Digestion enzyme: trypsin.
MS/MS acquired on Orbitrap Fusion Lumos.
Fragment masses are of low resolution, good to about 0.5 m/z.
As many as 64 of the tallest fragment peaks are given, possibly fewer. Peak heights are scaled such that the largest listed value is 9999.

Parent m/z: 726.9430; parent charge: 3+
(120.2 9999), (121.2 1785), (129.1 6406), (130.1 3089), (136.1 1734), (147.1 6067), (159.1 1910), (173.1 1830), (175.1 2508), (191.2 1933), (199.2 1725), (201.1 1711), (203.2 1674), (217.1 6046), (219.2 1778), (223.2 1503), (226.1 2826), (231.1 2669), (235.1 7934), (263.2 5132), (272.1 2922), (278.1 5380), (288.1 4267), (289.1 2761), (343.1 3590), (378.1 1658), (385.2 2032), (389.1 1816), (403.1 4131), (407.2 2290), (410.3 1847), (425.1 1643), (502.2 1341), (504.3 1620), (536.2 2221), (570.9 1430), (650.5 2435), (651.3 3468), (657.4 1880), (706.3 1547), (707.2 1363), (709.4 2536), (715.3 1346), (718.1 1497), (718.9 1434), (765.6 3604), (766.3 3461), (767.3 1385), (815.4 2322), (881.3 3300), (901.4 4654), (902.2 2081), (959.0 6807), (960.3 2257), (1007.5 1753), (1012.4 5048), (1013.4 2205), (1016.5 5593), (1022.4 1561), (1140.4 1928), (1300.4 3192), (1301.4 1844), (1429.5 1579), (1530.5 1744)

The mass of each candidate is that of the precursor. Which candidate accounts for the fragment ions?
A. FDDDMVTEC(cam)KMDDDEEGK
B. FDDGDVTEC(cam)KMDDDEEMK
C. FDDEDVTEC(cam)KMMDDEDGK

B, which is FDDGDVTEC(cam)KMDDDEEMK. Matching b and y ions: 8 for A, 23 for B and 6 for C.

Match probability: 99%
Explained peaks: 147.1: y(1); 278.1: y(2); 407.2: y(3); 536.2: y(4); 651.3: y(5); 766.3: y(6); 881.3: y(7); 1012.4: y(8); 1140.4: y(9); 570.9: y(9)++; 1300.4: y(10); 1429.5: y(11); 715.3: y(11)++; 1530.5: y(12); 765.6: y(12)++; 815.4: y(13)++; 901.4: y(15)++; 959.0: y(16)++; 1016.5: y(17)++; 263.2: b(2); 378.1: b(3); 129.1: y(1)-H2O; 389.1: y(3)-H2O; 706.3: y(11)-H2O++; 1007.5: y(17)-H2O++; 235.1: a(2); 120.2: immonium F; 767.3: y(6) iso1; 1013.4: y(8) iso1; 1301.4: y(10) iso1